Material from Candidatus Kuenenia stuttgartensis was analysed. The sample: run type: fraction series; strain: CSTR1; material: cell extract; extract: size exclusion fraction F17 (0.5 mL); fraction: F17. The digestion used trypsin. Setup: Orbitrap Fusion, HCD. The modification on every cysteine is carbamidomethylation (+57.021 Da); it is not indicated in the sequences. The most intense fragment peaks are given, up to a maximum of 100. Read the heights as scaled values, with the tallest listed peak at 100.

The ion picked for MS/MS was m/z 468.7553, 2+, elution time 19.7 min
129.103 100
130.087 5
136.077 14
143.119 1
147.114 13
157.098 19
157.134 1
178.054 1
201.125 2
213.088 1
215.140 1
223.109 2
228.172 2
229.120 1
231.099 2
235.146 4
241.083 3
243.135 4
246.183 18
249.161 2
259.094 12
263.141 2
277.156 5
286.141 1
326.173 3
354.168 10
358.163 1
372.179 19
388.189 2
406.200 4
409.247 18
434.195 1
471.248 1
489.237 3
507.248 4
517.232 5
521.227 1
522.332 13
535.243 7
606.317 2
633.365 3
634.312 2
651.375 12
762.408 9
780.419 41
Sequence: GVEELYVK
Probability correct: 0.99
PTMs: none | Calculated monoisotopic mass: 935.4964 Da | Share of listed intensity explained: 93% | Bond coverage: 6 of 7 | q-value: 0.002 | Precursor neutral mass: 935.496 Da | Peptide ends: one end was not made by the enzyme
Matched peaks: a(2) at 129.103, y(6) at 780.419, b(2) at 157.098, internal EEL at 372.179, y(3) at 409.247, y(2) at 246.183, Y immonium at 136.077, y(1) at 147.114, y(4) at 522.332, internal EE at 259.094, y(5) at 651.375, internal EEL-H2O at 354.168, y(6)-H2O at 762.408, internal EELY at 535.243, y(1)-NH3 at 130.087, internal LY at 277.156, internal ELY at 406.200, internal YV-CO at 235.146, internal EL at 243.135, internal EE-H2O at 241.083, y(5)-H2O at 633.365, internal LY-CO at 249.161, internal ELY-H2O at 388.189, y(2)-H2O at 228.172, internal VE-CO at 201.125, internal EE-CO at 231.099, internal YV at 263.141, b(3) at 286.141, internal VE at 229.120, internal VEE at 358.163, internal EL-CO at 215.140, internal VEEL at 471.248